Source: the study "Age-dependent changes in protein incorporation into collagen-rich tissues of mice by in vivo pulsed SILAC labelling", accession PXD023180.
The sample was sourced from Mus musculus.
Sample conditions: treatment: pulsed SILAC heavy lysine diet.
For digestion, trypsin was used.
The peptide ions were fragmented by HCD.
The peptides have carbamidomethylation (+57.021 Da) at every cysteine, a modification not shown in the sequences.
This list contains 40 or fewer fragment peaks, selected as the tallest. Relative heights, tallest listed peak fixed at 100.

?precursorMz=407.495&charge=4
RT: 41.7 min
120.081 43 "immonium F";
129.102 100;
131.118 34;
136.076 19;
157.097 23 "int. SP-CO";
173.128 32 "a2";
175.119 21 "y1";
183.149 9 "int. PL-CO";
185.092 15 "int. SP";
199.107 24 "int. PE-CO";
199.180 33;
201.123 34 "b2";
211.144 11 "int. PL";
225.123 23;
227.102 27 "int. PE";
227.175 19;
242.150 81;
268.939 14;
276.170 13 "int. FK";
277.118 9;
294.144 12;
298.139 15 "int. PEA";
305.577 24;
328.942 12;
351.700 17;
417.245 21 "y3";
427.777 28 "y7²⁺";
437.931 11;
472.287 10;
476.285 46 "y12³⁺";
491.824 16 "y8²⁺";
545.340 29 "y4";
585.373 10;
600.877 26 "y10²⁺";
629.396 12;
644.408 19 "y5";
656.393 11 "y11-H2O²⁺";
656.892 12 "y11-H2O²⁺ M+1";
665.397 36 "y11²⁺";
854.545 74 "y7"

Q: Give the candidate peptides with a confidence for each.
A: ISPEAFKPLVKLER
Match confidence: 99%

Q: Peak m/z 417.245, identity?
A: m/z 417.245 is identified as y3, representing the last 3 residues (LER), charge 1+.